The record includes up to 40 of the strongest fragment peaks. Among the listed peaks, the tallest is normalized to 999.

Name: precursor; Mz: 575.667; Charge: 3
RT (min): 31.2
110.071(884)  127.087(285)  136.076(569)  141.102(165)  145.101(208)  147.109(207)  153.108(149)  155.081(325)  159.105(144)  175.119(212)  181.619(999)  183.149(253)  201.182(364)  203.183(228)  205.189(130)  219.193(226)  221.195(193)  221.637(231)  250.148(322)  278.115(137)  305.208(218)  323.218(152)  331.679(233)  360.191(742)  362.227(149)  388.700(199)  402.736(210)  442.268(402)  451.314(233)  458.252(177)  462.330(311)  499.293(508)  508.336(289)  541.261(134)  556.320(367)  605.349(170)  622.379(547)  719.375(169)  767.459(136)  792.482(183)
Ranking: unidentified

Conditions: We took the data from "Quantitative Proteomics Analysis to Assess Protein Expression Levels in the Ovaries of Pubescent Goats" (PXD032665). The biological material was derived from Capra hircus. Recorded for this sample: strain: Anhui white goat; material: ovary; itraq mix: prepubertal and pubertal ovaries. Digestion of the proteins employed trypsin. Measured on Q Exactive HF.